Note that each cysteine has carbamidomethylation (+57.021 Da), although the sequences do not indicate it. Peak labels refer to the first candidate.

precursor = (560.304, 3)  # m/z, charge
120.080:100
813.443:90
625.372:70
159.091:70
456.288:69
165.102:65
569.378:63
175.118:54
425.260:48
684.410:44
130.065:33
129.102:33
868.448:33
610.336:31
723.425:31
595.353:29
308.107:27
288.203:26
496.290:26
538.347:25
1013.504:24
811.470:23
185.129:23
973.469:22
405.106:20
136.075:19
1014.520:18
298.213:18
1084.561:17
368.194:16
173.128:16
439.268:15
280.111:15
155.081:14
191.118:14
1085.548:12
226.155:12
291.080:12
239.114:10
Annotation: 175.118: y1; 288.203: y2; 425.260: y3; 538.347: y4; 625.372: y5; 811.470: y6; 1013.504: y8; 1084.561: y9; 226.155: b2; 496.290: b5; 595.353: b6; 868.448: b9; 368.194: internal PGVN; 159.091: imm W
Best candidate: KPGVNVASDWSIHLR - 0.99
Molecular formula: C75H119N23O21
Intensity explained: 37%
Backbone bonds with an ion: 10 of 14
Precursor neutral mass: 1677.890 Da
Residues the ladder does not order: K1-P2, G3-N5, S8-D9
Another precursor seems to contribute: FCEDLPALR, charge 2, m/z 560.77; its peaks: 308.107: b2; 456.288: y4; 569.378: y5; 813.443: y7; 973.469: y8

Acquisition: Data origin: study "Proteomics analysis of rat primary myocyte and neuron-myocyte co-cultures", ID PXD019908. Species of origin: Rattus norvegicus. Digestion was done with trypsin. Measured on Q Exactive.